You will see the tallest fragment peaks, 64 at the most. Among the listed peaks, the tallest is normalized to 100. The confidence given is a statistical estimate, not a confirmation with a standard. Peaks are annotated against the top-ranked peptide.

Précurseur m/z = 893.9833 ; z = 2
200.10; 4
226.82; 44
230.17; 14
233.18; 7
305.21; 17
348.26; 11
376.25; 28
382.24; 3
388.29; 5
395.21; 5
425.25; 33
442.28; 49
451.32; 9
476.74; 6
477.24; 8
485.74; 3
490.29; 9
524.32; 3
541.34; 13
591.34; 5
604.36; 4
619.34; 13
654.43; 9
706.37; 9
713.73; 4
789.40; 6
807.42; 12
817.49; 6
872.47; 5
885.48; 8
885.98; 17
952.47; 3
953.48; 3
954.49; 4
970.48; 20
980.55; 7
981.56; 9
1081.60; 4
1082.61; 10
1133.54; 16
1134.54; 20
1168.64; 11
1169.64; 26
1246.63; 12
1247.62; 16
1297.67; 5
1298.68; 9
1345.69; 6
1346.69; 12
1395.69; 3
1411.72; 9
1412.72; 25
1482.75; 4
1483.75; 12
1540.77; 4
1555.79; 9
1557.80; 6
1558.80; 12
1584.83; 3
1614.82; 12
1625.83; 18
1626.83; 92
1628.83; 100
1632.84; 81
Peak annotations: 305.21: intact tag, 348.26: a1+, 376.25: b1+, 425.25: y4-NH3+, 442.28: y4+, 490.29: b2+, 524.32: y5-NH3+, 541.34: y5+, 591.34: a3+, 619.34: b3+, 654.43: y6+, 706.37: b4+, 789.40: b5-H2O+, 807.42: b5+, 817.49: y7+, 885.48: precursor-NH3++, 952.47: b6-H2O+, 953.48: b6-H2O+ isotope, 970.48: b6+, 980.55: y8+, 981.56: y8+ isotope, 1081.60: y9+, 1133.54: b7+, 1134.54: b7+ isotope, 1168.64: y10+, 1246.63: b8+, 1247.62: b8+ isotope, 1297.67: y11+, 1345.69: b9+, 1411.72: y12+, 1482.75: b11-NH3+
First choice: [TMTpro]-ANESTYYIVPGIR
Confidence in the match: firm, 99%
Calculated mass: 1785.9586 Da; Error: -3.7 ppm; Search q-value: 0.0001; Protein's organism: Bdellovibrio bacteriovorus; Order taken from the database: P10-R13

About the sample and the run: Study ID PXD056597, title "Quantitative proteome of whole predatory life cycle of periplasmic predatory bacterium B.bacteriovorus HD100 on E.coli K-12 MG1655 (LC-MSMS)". Species: Bdellovibrio bacteriovorus HD100. Sample details: strain: HD100 and K-12 MG1655; material: cell pellet; genotype: wild type; medium: Ca/HEPES buffer. The digestion used trypsin. Analysis was carried out on Orbitrap Fusion Lumos.